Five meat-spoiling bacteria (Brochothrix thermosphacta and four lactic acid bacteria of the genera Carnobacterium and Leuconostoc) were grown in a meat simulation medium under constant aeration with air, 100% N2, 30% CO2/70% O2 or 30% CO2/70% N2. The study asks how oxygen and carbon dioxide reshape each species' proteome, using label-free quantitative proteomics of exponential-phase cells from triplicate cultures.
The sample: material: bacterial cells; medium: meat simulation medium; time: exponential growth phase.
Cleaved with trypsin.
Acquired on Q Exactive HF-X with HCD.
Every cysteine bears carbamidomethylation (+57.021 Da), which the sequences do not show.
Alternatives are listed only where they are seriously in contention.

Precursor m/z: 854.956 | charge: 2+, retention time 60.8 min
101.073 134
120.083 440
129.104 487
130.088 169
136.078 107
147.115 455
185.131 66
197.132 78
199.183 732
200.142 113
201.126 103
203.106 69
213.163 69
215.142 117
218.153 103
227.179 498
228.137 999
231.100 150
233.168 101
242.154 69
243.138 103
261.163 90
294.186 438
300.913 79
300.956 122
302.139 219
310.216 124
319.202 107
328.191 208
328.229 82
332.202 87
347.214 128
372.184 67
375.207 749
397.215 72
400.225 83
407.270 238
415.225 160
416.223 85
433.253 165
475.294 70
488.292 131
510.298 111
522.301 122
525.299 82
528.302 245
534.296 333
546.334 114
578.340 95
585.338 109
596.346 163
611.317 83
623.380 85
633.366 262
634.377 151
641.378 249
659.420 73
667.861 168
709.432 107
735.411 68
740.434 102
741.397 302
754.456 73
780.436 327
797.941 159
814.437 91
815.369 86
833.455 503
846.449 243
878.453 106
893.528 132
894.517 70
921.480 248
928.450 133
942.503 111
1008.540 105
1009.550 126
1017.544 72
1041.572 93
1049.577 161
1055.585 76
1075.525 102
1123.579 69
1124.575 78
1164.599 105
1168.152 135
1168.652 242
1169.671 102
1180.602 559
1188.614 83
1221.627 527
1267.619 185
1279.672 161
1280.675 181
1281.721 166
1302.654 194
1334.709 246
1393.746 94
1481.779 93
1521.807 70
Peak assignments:
m/z 120.083: Imm-F
m/z 129.104: y1-H2O
m/z 130.088: y1-NH3
m/z 147.115: y1
m/z 200.142: a2
m/z 228.137: b2
m/z 294.186: y2
m/z 328.191: internal VDL
m/z 347.214: a3
m/z 375.207: b3
m/z 407.270: y3
m/z 488.292: b4
m/z 522.301: y4
m/z 525.299: y9²⁺
m/z 611.317: y11²⁺
m/z 667.861: y12²⁺
m/z 735.411: y6
m/z 741.397: y13²⁺
m/z 797.941: y14²⁺
m/z 846.449: parent-NH3²⁺
m/z 921.480: y8
m/z 1049.577: y9
m/z 1164.599: y10
m/z 1221.627: y11
m/z 1302.654: b12
m/z 1334.709: y12
m/z 1481.779: y13
Candidates, best first:
#1 (+43.01)-ALFLGDKGENVDLFK | good, 90%
Mods: carbamylation on the N-terminus
Calculated mass: 1707.8832 Da
Matched intensity: 41%
Cleavages seen: 12 of 14
Observed mass: 1707.897 Da
Residues whose order the peaks leave open: G8-E9, N10-V11